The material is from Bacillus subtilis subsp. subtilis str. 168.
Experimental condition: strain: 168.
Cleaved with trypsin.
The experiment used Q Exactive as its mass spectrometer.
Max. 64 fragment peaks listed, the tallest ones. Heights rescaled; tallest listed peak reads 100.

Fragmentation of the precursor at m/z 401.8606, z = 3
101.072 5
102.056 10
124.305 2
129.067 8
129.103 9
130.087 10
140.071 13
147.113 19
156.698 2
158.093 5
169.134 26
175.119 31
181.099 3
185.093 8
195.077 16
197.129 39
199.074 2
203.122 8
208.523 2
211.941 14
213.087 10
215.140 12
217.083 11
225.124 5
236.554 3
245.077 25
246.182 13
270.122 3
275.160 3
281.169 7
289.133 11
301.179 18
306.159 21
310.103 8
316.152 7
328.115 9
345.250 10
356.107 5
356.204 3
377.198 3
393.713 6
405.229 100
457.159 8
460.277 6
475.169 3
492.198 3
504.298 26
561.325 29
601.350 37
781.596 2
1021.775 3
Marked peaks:
ion	m/z
y1+ +R	175.119
y2+ +M	306.159
y3+ +V	405.229
y4+ +V	504.298
y5+ +P	601.350
y5++	301.179
b4+	475.169
y1-NH3+	158.093
y2-NH3+	289.133
b2-H2O+	213.087
b3-H2O+	328.115
b4-H2O+	457.159
a1+	102.056
int PV-CO	169.134
int PV	197.129
int TD-H2O	199.074
int TD	217.083
int DE	245.077
Q immonium	101.072
Peptide matches: {"ETDEQPVVMR": "high, 99%"}
Modified residues: none
Mass error: -0.1 ppm
Explained intensity: 62%
Backbone bonds with an ion: 6 of 9
Protein: Glutamine--fructose-6-phosphate aminotransferase [isomerizing] (glmS, P0CI73)
Order taken from the database: E1-E4